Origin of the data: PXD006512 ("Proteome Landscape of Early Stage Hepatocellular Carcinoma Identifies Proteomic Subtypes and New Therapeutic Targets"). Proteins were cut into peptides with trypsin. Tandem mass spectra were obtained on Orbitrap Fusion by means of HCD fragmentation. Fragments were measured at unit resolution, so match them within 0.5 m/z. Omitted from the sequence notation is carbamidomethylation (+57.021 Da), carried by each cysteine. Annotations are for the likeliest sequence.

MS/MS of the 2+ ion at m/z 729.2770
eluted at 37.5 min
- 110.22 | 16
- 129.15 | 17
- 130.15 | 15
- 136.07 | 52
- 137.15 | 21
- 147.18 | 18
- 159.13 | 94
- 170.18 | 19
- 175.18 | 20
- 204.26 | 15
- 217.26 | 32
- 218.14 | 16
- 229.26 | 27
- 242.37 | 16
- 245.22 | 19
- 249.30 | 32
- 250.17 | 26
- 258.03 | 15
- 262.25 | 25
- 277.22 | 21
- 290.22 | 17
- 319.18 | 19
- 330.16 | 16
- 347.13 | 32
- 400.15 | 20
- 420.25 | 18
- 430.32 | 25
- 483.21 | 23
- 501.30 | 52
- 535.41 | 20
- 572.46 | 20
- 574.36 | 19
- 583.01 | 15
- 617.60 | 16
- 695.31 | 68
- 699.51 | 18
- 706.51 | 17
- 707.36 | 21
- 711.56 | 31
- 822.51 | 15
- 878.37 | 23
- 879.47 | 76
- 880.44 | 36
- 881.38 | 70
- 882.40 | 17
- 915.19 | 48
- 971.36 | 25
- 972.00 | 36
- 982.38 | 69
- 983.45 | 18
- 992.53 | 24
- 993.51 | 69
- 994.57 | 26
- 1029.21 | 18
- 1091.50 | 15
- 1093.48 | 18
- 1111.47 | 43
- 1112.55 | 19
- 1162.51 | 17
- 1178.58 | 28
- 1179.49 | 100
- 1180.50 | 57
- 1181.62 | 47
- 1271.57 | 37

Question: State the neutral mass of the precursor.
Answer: First m/z − 1.00728, then × 2: 1456.539 Da.

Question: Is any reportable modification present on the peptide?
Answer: The answer is no.

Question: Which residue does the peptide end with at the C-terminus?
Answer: The residue is lysine (K).

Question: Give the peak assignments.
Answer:
- y1-H2O+, 129.15
- y1+, 147.18
- a2+, 319.18
- b2-NH3+, 330.16
- b2+, 347.13
- y4+, 420.25
- y5+, 535.41
- y6+, 695.31
- y7+, 881.38
- y7+ isotope, 882.40
- y8+, 982.38
- y8+ isotope, 983.45
- y9-H2O+, 1093.48
- y9+, 1111.47
- y9+ isotope, 1112.55
- y10+, 1271.57

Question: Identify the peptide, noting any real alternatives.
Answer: WCETWCDDASK (confidence 99%)

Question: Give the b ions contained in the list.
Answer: b2.